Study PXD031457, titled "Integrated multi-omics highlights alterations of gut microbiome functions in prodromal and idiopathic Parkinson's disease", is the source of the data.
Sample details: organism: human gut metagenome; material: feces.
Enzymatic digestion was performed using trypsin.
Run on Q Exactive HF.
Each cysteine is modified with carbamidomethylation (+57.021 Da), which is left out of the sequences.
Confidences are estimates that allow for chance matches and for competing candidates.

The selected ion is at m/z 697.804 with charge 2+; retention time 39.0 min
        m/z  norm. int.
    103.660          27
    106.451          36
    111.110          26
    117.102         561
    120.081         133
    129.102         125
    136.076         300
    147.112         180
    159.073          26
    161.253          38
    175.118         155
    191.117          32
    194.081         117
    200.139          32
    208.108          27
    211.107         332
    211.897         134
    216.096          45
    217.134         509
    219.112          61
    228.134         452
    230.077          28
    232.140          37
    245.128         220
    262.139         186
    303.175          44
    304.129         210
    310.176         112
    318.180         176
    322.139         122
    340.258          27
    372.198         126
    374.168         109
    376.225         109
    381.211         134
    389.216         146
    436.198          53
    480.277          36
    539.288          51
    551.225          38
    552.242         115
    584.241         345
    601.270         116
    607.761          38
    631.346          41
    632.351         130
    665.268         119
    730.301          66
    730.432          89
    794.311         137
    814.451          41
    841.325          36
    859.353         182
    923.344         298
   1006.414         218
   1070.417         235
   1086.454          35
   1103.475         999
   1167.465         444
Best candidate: VQPFEENDM[+15.9949]NR
Match confidence: 99%
Modified residues: oxidation on M9
Elemental formula: C57H87N17O22S
Share of listed intensity explained: 52%
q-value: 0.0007
Neutral mass: 1393.593 Da
Order not fixed by the main ion series: V1-Q2, M9-N10
Labelled peaks:
* 120.081 = F immonium
* 175.118 = y(1)
* 200.139 = a(2)
* 211.107 = b(2)-NH3
* 228.134 = b(2)
* 372.198 = y(3)-CH4SO
* 374.168 = int PFE
* 436.198 = y(3)
* 551.225 = y(4)
* 552.242 = y(9)-CH4SO²⁺
* 584.241 = y(9)²⁺
* 601.270 = y(5)-CH4SO
* 665.268 = y(5)
* 730.301 = y(6)-CH4SO
* 794.311 = y(6)
* 859.353 = y(7)-CH4SO
* 923.344 = y(7)
* 1006.414 = y(8)-CH4SO
* 1070.417 = y(8)
* 1103.475 = y(9)-CH4SO
* 1167.465 = y(9)